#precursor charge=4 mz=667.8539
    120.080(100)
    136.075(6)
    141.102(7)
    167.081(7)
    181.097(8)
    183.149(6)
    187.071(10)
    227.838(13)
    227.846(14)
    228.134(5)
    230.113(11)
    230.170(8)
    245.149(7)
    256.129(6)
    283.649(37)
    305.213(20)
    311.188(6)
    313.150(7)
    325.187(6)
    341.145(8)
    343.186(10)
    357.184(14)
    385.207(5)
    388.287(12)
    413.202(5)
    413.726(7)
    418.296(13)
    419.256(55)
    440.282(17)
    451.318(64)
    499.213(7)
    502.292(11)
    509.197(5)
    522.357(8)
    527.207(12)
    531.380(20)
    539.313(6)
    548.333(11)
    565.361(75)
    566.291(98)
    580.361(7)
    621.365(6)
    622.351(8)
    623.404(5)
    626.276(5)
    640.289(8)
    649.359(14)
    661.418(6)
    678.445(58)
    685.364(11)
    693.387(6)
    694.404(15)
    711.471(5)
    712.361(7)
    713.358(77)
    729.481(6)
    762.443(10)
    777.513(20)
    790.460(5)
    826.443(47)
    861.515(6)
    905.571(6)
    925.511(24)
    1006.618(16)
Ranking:
1) (+304.21)-NM(+15.99)FLVGEGDS(+79.97)VITQVLNK(+304.21): 0.98
Mods: a TMTpro tag on the N-terminus, oxidation on M2, phosphorylation on S10 and a TMTpro tag on K18
Molecular formula: C102[13C]14H193N24[15N]4O38PS
Monoisotopic mass: 2667.3840 Da
Mass error: +0.9 ppm
Explained intensity: 68%
Bonds covered: 12 of 17
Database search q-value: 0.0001
Species: Homo sapiens
Precursor neutral mass: 2667.386 Da
What each peak is: 120.080 is F immonium | 187.071 is internal GE | 228.134 is internal QV | 230.113 is internal TQ | 305.213 is tag ion | 419.256 is b1 | 451.318 is y1 | 502.292 is b2-CH4SO | 548.333 is y2-NH3 | 565.361 is y2 | 566.291 is b2 | 649.359 is b3-CH4SO | 661.418 is y3-NH3 | 678.445 is y3 | 685.364 is a3 | 693.387 is y9++ | 713.358 is b3 | 762.443 is b4-CH4SO | 777.513 is y4 | 826.443 is b4 | 861.515 is b5-CH4SO | 905.571 is y5 | 925.511 is b5 | 1006.618 is y6

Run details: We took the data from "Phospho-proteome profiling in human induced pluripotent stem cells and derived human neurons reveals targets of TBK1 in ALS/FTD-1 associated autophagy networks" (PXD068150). Taxonomy: Homo sapiens. Conditions of this sample: method: TMTpro 18-plex, Orbitrap HCD MS2. Proteins were proteolysed with trypsin. Ions fragmented via HCD.